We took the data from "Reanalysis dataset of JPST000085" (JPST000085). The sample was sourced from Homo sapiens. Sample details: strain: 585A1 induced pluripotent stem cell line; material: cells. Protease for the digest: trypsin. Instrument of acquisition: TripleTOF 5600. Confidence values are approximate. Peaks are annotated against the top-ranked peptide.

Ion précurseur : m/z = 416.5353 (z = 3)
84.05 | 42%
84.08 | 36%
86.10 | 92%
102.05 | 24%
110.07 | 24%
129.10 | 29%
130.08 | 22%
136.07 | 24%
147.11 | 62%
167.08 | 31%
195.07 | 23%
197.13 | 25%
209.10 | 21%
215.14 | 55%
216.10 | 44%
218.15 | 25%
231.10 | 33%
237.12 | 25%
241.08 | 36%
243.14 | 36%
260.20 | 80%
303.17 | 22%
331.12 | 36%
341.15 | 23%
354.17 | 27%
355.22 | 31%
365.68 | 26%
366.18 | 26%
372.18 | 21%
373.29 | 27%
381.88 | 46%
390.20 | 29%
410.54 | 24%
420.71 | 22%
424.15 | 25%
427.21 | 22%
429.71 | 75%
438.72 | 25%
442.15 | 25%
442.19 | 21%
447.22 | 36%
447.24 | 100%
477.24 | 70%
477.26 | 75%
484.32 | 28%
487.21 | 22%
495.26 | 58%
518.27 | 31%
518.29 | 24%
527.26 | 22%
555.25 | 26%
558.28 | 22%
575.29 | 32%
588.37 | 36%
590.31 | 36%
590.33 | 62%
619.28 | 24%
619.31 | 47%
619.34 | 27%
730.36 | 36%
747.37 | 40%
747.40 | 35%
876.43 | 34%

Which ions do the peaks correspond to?
84.05,Imm-E-H2O
84.08,Imm-K-NH3
86.10,Imm-L/I
102.05,a1
110.07,Imm-H
130.08,y1-NH3
136.07,Imm-Y
147.11,y1
218.15,y2
231.10,a2
241.08,b2-H2O
354.17,b3-H2O
365.68,y6-NH3²⁺
372.18,b3
429.71,y7-H2O²⁺
438.72,y7²⁺
495.26,y8²⁺
518.27,y4
619.31,y5
730.36,y6-NH3
747.37,y6
876.43,y7

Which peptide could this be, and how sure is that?
EELEQTYHAK
P(correct): 99%

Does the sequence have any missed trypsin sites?
None present.

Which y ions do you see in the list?
y1, y2, y4, y5, y6, y7 and y8.